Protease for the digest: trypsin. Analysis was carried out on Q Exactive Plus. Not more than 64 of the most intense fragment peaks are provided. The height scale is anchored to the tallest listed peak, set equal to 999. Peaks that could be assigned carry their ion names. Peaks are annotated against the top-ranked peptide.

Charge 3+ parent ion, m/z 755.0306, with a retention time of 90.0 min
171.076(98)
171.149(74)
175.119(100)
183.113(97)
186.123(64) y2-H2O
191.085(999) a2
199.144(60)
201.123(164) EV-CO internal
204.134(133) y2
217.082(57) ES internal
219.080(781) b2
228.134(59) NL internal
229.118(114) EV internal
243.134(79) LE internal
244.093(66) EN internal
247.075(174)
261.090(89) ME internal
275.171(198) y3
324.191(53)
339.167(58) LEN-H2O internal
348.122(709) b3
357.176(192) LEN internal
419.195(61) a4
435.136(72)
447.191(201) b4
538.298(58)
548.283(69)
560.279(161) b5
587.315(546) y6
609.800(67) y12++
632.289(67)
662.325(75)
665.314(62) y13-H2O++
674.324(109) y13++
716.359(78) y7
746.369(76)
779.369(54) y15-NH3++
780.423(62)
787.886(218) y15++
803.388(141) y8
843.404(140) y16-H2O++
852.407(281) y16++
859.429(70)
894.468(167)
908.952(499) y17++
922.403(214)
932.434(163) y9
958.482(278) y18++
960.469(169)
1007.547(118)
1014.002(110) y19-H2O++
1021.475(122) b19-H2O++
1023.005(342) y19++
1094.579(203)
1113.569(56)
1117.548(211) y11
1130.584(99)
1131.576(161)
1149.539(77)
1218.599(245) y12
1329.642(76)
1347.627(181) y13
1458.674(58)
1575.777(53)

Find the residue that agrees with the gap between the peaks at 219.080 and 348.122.
The difference is 129.042, which corresponds to glutamate (E), residue mass 129.043.

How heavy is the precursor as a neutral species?
2262.070 Da, calculated as (m/z − 1.00728) × 3.

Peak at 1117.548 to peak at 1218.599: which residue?
The gap is 101.051, which matches threonine (T), residue mass 101.048.

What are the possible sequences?
SMEVLENLETGKESEPSQAGK - near certain

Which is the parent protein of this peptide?
Protein PHOX3 (PHOX3, F4K487), residues 648 to 668 (other genes whose proteins hold it: 4).